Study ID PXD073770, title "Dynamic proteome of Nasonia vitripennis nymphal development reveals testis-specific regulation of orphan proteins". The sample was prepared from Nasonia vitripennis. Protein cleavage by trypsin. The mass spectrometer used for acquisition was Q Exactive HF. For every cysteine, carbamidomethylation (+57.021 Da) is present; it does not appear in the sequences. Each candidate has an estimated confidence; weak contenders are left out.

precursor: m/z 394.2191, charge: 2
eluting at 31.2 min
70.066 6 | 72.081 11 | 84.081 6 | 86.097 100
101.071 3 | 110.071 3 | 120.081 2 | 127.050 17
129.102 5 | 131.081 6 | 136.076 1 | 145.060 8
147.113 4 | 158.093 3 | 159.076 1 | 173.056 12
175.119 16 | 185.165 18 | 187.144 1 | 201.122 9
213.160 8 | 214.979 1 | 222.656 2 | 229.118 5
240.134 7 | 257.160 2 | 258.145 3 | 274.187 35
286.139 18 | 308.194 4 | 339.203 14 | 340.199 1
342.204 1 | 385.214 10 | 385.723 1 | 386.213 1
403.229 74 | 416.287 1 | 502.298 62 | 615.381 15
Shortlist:
- GDLVEVR [99%]
Mods: none
Chemical formula: C33H58N10O12
Cleavages seen: 5 of 6
Measured neutral mass: 786.424 Da
Order taken from the database: G1-D2
Fragment matches: y1 at 175.119 | y2 at 274.187 | y3 at 403.229 | y4 at 502.298 | y5 at 615.381 | y5++ at 308.194 | b2 at 173.056 | b3 at 286.139 | y1-NH3 at 158.093 | y2-NH3 at 257.160 | a2 at 145.060 | a3 at 258.145 | internal LV-CO at 185.165 | internal DL-CO at 201.122 | internal LV at 213.160 | internal DL at 229.118 | internal LVE at 342.204 | immonium V at 72.081 | immonium L/I at 86.097